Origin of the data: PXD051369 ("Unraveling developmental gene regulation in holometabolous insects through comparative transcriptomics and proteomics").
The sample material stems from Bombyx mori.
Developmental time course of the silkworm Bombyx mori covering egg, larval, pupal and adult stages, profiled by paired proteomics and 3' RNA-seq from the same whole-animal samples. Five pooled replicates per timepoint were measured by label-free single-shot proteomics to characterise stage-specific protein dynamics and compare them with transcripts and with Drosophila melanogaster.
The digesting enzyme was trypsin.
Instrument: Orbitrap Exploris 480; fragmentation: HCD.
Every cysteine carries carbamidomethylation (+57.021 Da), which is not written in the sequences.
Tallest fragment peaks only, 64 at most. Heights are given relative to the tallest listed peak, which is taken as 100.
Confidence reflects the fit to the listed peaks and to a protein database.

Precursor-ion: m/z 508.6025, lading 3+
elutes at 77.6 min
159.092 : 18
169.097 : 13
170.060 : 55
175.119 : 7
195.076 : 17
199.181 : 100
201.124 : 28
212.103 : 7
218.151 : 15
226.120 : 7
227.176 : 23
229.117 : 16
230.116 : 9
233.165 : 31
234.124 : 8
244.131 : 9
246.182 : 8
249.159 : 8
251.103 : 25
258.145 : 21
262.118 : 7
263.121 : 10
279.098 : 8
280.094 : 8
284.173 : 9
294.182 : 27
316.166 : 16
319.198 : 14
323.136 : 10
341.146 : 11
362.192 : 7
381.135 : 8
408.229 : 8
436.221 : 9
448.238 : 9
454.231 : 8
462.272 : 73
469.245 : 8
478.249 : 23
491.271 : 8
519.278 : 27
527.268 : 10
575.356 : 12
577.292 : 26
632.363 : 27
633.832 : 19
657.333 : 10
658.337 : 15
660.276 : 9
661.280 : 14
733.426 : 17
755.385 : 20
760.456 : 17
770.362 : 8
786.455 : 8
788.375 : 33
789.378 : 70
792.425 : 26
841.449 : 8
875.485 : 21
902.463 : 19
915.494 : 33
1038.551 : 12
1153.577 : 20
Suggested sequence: SGLIDYDKLAETAK (near certain, 99%)
Mods: none
Formula: C67H110N16O24
Calculated monoisotopic mass: 1522.7879 Da
Share of listed intensity explained: 22%
Bond coverage: 10 of 13
Protein match: Serine hydroxymethyltransferase (692975, Q2F5L3)
Position in protein: 162-175
Measured neutral mass: 1522.786 Da
Stretches of unproven order: S1-L3, A13-K14
Fragment annotation: 218.15 -> y2 | 319.20 -> y3 | 448.24 -> y4 | 519.28 -> y5 | 632.36 -> y6 | 760.46 -> y7 | 875.49 -> y8 | 1038.55 -> y9 | 1153.58 -> y10 | 577.29 -> y10++ | 633.83 -> y11++ | 258.15 -> b3 | 201.12 -> y2-NH3